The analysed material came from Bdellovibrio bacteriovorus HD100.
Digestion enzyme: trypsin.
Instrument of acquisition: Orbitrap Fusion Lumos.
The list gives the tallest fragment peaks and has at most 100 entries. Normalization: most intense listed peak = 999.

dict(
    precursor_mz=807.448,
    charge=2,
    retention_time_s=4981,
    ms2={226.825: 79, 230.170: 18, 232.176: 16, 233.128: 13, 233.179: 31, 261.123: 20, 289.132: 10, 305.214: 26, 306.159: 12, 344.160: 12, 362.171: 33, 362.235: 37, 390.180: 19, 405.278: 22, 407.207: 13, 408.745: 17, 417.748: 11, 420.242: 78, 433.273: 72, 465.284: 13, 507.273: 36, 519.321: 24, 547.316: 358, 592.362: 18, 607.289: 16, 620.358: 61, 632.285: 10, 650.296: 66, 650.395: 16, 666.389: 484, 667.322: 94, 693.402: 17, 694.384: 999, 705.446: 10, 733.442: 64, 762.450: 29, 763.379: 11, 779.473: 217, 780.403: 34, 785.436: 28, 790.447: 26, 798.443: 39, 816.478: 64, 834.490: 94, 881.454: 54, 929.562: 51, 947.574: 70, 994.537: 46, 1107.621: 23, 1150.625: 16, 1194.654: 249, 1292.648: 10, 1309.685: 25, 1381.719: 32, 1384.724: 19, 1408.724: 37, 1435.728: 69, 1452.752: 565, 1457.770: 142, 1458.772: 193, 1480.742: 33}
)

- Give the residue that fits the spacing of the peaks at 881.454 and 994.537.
  The peaks are 113.083 apart, matching leucine or isoleucine (L/I) with residue mass 113.084.

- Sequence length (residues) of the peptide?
  Residue count: 11.

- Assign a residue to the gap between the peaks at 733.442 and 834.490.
  Measured gap 101.048 versus residue mass 101.048: a match to threonine (T).

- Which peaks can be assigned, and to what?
  306.159 y2+ +MR | 407.207 y3+ +T | 667.322 y5+ +PY | 780.403 y6+ +L | 881.454 y7+ +T | 994.537 y8+ +L | 1107.621 y9+ +L | 1194.654 y10+ +S | 420.242 b1+ +(tmtpro)-D | 507.273 b2+ +S | 620.358 b3+ +L | 733.442 b4+ +L | 834.490 b5+ +T | 947.574 b6+ +L | 289.132 y2-NH3+ | 390.180 y3-NH3+ | 650.296 y5-NH3+ | 763.379 y6-NH3+ | 816.478 b5-H2O+ | 929.562 b6-H2O+ | 592.362 a3+ | 705.446 a4+ | 798.443 precursor-H2O++ | 344.160 internal PYT-H2O | 362.171 internal PYT | 305.214 tag ion

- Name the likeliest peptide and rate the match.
  (tmtpro)-DSLLTLPYTMR
Reliability: almost certain, 99%
Other possibilities: n/a

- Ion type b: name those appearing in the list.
  b1, b2, b3, b4, b5 and b6.

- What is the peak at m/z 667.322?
  m/z 667.322: y5+, the last 5 residues (PYTMR), charge 1+.

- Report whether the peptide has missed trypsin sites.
  The peptide contains none.

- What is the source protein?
  Uncharacterized protein (Bd3355, Q6MI24), residues 129 to 139.